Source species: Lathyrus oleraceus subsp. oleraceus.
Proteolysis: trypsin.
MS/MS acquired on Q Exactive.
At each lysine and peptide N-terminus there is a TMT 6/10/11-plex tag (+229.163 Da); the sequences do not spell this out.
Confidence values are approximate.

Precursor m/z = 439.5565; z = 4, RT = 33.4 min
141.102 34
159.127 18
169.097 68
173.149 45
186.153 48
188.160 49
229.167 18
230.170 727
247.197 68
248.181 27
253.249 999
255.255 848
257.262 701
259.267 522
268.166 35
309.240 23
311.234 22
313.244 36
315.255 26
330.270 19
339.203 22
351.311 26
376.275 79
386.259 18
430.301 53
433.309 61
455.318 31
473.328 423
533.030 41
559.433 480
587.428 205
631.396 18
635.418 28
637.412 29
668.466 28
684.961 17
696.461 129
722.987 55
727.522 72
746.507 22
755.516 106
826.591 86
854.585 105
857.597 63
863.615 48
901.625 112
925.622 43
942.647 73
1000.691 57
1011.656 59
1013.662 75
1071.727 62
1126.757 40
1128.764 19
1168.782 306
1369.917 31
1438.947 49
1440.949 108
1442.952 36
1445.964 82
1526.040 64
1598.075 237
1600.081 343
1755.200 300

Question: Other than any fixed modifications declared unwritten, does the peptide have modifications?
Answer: Nope.

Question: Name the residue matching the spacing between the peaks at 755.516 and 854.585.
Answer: The gap comes to 99.069. The residue that fits is valine (V), residue mass 99.068.

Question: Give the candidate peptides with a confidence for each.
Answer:
  KPAVAKPK, probability 0.99

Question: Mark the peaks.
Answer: {"376.28": "y1", "473.33": "y2", "901.63": "y4", "1000.69": "y5", "1071.73": "y6", "1168.78": "y7", "587.43": "b1", "755.52": "b3", "854.59": "b4", "925.62": "b5", "455.32": "y2-H2O", "559.43": "a1", "727.52": "a3", "826.59": "a4", "1755.20": "precursor", "268.17": "PAV internal", "339.20": "PAVA internal", "696.46": "PAVAK internal", "230.17": "tag ion"}

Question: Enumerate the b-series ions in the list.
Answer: b1, b3, b4 and b5.